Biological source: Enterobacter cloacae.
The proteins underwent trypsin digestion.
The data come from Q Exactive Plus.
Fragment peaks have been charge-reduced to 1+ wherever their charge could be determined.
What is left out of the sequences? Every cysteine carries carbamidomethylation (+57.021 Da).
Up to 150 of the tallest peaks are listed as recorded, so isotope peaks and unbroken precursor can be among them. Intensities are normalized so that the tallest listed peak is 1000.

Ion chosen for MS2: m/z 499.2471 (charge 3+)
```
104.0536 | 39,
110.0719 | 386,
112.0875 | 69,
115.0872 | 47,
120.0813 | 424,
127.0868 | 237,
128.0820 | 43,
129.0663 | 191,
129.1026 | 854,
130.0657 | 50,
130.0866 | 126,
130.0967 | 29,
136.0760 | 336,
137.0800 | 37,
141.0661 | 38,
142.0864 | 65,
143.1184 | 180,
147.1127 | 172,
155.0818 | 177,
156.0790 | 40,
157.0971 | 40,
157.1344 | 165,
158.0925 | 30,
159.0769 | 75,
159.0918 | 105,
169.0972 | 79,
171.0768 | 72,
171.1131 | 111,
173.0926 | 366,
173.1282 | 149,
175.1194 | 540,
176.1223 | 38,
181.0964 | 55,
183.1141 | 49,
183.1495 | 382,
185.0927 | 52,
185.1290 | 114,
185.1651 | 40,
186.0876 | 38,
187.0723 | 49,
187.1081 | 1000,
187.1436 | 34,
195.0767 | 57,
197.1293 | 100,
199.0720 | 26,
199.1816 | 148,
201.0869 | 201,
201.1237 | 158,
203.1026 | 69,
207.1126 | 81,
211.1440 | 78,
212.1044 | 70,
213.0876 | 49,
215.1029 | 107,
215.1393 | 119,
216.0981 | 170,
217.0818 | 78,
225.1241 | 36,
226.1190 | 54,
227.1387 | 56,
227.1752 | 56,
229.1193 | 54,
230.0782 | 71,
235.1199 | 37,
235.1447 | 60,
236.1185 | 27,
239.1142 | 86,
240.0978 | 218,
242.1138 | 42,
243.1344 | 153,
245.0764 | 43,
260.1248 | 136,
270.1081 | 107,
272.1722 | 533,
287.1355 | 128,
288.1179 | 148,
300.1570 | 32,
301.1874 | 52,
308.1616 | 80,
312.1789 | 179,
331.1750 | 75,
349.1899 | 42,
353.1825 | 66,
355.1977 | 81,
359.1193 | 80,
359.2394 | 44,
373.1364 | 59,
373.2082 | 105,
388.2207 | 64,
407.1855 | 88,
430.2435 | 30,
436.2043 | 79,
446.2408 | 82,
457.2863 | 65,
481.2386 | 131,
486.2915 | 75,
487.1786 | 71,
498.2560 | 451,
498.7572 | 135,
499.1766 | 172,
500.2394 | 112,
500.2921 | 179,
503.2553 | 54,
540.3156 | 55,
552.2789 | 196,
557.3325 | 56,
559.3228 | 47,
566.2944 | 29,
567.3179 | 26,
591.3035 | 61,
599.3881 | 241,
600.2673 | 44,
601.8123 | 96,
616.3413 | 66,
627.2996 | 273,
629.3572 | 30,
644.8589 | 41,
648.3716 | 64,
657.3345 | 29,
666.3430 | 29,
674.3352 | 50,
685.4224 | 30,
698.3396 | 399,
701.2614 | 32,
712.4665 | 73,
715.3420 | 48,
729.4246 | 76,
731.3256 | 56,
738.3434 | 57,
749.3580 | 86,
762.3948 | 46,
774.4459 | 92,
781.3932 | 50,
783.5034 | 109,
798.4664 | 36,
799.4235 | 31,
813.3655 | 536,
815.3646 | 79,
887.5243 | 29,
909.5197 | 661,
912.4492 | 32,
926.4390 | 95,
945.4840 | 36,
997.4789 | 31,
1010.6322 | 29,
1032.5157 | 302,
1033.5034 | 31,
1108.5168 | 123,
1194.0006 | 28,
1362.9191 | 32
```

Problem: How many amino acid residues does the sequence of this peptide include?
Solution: 12 residues in total.

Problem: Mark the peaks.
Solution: 110.0719 [imm H], 112.0875 [imm R-NH3], 158.0925 [y1-NH3], 159.0918 [imm W], 175.1194 [y1], 176.1223 [y1 isotope], 239.1142 [b2-H2O], 240.0978 [b2-NH3], 300.1570 [int. ALD], 312.1789 [y2], 353.1825 [b3-NH3], 407.1855 [y6++], 481.2386 [b4-H2O], 552.2789 [b5-H2O], 627.2996 [y4], 666.3430 [b6-NH3], 698.3396 [y5], 813.3655 [y6], 926.4390 [y7], 997.4789 [y8], 1108.5168 [y9-H2O]

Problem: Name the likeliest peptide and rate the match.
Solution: QQLEALDAEWHR
Confidence: almost certain

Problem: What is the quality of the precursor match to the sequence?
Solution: From the calculated m/z, 499.2478, an error of -1.4 ppm follows.

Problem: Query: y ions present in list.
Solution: y1, y2, y4, y5, y6, y7 and y8.

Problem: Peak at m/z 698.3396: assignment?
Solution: It is y5 at m/z 698.3396: the last 5 residues (AEWHR), charge 1+.

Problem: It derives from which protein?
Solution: ATPase RavA (ravA, A0A7H8UB54), residues 448 to 459.